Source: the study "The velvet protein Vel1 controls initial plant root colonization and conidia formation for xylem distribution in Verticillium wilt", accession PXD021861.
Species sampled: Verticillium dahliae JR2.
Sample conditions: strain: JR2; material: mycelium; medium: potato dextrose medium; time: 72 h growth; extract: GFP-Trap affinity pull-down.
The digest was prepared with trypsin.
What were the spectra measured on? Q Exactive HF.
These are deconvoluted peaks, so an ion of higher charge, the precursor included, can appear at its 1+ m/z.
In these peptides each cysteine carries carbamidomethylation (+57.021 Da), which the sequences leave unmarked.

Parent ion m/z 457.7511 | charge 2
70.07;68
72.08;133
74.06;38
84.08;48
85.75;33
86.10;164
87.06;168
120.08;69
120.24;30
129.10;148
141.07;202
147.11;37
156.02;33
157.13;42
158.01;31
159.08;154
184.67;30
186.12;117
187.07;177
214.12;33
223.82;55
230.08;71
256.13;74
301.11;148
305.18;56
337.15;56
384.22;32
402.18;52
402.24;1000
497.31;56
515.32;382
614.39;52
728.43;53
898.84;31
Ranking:
1. ADNVLPGTK (prob. 0.99)
Mods: none; Matched intensity: 83%; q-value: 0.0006; Observed mass: 913.488 Da; Residues the ladder does not order: A1-D2, G7-T8
Assigned peaks:
70.07: immonium P
72.08: immonium V
74.06: immonium T
84.08: immonium K-NH3
86.10: immonium L/I
87.06: immonium N
129.10: y1-H2O
147.11: y1
159.08: a2
186.12: internal-NV-CO
187.07: b2
214.12: internal-NV
230.08: internal-DN
256.13: internal-PGT
301.11: b3
305.18: y3
384.22: y4-H2O
402.24: y4
497.31: y5-H2O
515.32: y5
614.39: y6
728.43: y7